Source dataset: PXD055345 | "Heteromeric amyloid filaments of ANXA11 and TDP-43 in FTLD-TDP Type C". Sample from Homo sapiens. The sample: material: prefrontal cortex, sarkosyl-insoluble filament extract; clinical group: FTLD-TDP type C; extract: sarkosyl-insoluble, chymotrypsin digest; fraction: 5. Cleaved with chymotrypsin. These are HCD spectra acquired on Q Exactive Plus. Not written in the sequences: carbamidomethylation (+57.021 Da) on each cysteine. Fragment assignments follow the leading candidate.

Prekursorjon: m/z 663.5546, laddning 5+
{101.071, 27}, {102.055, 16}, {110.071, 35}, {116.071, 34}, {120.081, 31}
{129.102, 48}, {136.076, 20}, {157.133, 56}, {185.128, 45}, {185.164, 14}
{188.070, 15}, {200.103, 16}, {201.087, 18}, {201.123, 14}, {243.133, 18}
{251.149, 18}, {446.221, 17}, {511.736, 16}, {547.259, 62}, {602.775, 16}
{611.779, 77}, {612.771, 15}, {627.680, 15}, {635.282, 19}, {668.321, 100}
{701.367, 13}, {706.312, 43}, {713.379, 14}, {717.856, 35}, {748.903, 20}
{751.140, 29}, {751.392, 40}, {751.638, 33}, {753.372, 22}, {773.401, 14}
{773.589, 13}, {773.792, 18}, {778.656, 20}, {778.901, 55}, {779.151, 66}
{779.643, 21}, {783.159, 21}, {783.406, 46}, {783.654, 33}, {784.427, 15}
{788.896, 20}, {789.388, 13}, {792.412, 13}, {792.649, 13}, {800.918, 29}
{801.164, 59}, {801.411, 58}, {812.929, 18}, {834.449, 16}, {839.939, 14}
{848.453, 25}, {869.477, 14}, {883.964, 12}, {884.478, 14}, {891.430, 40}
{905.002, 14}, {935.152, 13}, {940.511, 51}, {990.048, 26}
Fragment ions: y5+ (635.282) | y6+ +A (706.312) | y8+ +GK (891.430) | y8++ (446.221) | y9++ +M (511.736) | y10++ +A (547.259) | y11++ +E (611.779) | y12++ +I (668.321) | y13++ +V (717.856) | y14++ +A (753.372) | y15++ +A (788.896) | b2+ +LA (185.128) | b16++ (869.477) | b17++ +A (905.002) | b18++ +A (940.511) | b19++ +V (990.048) | y11-H2O++ (602.775) | a2+ (157.133) | immonium Q (101.071) | immonium E (102.055)
Leading candidate: LAQAEAEKIRKIGEAEAAVIEAMGKAEAERM, 90%
Modifications: none
Precursor error: +5.9 ppm
Matched intensity: 40%
Bonds covered: 11 of 30
Cleavage: one end was not made by the enzyme